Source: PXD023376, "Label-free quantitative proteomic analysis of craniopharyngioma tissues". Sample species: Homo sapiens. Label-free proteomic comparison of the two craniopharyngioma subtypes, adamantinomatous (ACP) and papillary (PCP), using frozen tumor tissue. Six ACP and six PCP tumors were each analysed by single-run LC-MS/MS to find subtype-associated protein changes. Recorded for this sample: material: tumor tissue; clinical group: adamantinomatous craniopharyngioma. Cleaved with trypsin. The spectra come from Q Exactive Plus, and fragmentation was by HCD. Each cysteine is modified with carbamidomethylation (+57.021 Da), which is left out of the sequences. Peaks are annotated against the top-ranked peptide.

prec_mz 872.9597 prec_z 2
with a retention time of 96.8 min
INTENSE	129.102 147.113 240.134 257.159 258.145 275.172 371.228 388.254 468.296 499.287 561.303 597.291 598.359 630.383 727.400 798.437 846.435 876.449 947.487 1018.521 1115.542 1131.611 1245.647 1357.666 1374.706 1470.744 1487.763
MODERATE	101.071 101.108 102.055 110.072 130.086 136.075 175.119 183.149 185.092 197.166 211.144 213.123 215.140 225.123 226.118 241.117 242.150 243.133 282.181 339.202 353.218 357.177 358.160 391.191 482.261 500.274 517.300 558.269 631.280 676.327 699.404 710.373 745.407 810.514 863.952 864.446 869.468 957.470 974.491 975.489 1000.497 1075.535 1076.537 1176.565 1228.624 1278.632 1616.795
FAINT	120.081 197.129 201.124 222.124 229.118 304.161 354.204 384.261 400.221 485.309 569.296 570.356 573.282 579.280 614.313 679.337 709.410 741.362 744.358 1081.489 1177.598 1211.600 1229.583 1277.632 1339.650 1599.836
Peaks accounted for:
y(1)+ +K 147.113
y(2)+ +Q 275.172
y(3)+ +L 388.254
y(4)+ +E 517.300
y(5)+ +L 630.383
y(6)+ +D 745.407
y(7)+ +M 876.449
y(8)+ +A 947.487
y(9)+ +A 1018.521
y(10)+ +L 1131.611
y(11)+ +N 1245.647
y(12)+ +E 1374.706
y(13)+ +L 1487.763
y(14)+ +E 1616.795
b(2)+ +KE 258.145
b(3)+ +L 371.228
b(4)+ +E 500.274
b(5)+ +N 614.313
b(6)+ +L 727.400
b(7)+ +A 798.437
b(8)+ +A 869.468
b(9)+ +M 1000.497
b(10)+ +D 1115.542
b(10)++ 558.269
b(11)+ +L 1228.624
b(12)+ +E 1357.666
b(12)++ 679.337
b(13)+ +L 1470.744
y(1)-H2O+ 129.102
y(1)-NH3+ 130.086
y(2)-H2O+ 257.159
y(4)-H2O+ 499.287
b(2)-H2O+ 240.134
b(2)-NH3+ 241.117
b(3)-H2O+ 353.218
b(3)-NH3+ 354.204
b(4)-H2O+ 482.261
b(5)-NH3+ 597.291
b(6)-NH3+ 710.373
b(11)-NH3+ 1211.600
b(12)-H2O+ 1339.650
a(1)+ 101.108
a(6)+ 699.404
precursor-H2O++ 863.952
precursor-NH3++ 864.446
internal DL-CO 201.124
internal EL-CO 215.140
internal EL-H2O 225.123
internal DL 229.118
internal LQ 242.150
internal EL 243.133
internal LEN 357.177
internal DLE 358.160
imm. Q 101.071
imm. E 102.055
Candidates, best first:
1) KELENLAAMDLELQK | 99%
Calculated mass: 1743.9077 Da | Precursor mass error: -1.6 ppm | Measured neutral mass: 1743.905 Da | Stretches of unproven order: none